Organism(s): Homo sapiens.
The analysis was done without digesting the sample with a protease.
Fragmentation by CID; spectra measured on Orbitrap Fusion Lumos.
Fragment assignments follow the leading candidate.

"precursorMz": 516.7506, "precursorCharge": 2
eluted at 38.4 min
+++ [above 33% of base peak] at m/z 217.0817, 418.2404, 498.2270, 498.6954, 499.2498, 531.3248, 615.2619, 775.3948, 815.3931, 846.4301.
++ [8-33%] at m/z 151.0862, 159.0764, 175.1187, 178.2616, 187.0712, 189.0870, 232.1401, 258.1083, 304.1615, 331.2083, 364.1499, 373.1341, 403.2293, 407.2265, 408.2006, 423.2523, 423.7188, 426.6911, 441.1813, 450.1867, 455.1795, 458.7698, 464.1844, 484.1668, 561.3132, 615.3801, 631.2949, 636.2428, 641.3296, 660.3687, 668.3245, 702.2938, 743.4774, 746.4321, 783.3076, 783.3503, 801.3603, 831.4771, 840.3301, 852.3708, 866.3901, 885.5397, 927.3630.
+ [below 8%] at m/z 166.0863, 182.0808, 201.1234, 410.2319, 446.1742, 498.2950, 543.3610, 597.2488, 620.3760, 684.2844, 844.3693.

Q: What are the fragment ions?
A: 175.1187 [y1] | 232.1401 [y2] | 331.2083 [y3] | 418.2404 [y4] | 531.3248 [y5] | 660.3687 [y6] | 775.3948 [y7] | 846.4301 [y8] | 423.7188 [y8^2] | 187.0712 [b2] | 258.1083 [b3] | 373.1341 [b4] | 615.2619 [b6] | 702.2938 [b7] | 801.3603 [b8] | 484.1668 [b5-H2O] | 597.2488 [b6-H2O] | 684.2844 [b7-H2O] | 783.3503 [b8-H2O] | 159.0764 [a2]

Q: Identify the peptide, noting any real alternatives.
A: DAADELSVGR
Confidence: 0.99
Alternative assignments: none found

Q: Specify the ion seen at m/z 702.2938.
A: Peak m/z 702.2938 -> b7: the first 7 residues (DAADELS), charge 1+.